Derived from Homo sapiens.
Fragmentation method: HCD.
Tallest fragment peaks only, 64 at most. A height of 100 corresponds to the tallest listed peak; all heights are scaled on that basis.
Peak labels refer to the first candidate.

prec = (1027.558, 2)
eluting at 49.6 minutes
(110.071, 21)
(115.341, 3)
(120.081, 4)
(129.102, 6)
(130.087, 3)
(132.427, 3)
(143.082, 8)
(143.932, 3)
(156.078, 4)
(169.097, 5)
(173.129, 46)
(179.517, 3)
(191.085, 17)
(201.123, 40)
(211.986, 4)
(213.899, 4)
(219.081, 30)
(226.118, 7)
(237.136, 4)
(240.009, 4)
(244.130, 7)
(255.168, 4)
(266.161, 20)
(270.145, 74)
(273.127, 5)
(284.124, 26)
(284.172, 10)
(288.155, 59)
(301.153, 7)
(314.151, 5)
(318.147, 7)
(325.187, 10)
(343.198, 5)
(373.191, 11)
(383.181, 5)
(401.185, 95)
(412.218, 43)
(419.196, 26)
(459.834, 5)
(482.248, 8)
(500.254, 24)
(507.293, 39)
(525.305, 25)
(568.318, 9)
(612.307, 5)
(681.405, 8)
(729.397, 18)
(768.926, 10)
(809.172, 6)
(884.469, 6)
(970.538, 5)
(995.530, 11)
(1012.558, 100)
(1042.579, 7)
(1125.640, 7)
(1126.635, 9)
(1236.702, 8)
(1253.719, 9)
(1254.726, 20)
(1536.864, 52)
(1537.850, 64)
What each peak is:
y2: 284.172
y5: 568.318
y6: 681.405
y9: 1012.558
y10: 1125.640
y14: 1536.864
y14²⁺: 768.926
b2: 201.123
b3: 288.155
b4: 419.196
y1-H2O: 129.102
y1-NH3: 130.087
y2-H2O: 266.161
y9-NH3: 995.530
y11-NH3: 1236.702
b3-H2O: 270.145
b4-H2O: 401.185
b5-H2O: 500.254
a2: 173.129
internal PA: 169.097
internal SM-CO: 191.085
internal SM: 219.081
internal VH: 237.136
internal DK: 244.130
internal PAD: 284.124
internal VSM: 318.147
internal PADK: 412.218
internal PADKL: 525.305
imm H: 110.071
imm F: 120.081
y10 M+1: 1126.635
Proposed peptide: TVSMVPADKLPSFLANVHK
ID confidence: near certain
Other candidates: none
Formula: C93H152N24O26S
Monoisotopic mass: 2053.1030 Da
Source protein: N-acetylgalactosamine kinase (GALK2, Q01415)
Measured neutral mass: 2053.101 Da